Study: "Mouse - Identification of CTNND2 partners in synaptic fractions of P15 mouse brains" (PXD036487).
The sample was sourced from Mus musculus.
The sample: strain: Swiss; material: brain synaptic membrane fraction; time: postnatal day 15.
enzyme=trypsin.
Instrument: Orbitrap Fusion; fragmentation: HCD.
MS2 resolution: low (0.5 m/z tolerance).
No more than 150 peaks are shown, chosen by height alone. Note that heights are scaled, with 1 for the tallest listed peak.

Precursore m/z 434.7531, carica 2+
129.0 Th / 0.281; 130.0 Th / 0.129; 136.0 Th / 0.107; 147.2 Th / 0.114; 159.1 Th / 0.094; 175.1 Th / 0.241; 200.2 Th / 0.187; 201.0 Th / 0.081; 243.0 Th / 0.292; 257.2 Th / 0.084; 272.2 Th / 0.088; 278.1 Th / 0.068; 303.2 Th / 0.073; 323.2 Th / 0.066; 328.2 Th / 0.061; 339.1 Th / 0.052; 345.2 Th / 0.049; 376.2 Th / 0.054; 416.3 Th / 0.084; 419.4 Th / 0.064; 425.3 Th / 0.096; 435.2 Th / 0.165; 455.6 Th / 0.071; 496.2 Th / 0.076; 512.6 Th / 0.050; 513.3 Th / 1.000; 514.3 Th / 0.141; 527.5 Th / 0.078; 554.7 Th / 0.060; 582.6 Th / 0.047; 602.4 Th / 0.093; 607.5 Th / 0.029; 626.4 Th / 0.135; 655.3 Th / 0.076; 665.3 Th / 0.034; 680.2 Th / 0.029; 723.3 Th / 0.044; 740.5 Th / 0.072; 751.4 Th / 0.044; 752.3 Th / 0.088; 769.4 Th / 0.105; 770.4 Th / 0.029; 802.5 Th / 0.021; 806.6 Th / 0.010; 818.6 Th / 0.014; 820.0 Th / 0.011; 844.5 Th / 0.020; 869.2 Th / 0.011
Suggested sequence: GANLPLQR
ID confidence: very strong
Close rivals: nothing close
Modified residues: none; Elemental formula: C37H65N13O11; Mass error: -1.2 ppm; Share of listed intensity explained: 54%; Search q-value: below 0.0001; Organism: Mus musculus; Precursor neutral mass: 867.492 Da
What each peak is: [(129.0, "b2"), (175.1, "y1"), (243.0, "b3"), (257.2, "y4 2+"), (303.2, "y2"), (328.2, "a4"), (339.1, "b4-NH3"), (416.3, "y3"), (496.2, "y4-NH3"), (513.3, "y4"), (514.3, "y4 isotope"), (626.4, "y5"), (723.3, "y6-NH3"), (740.5, "y6")]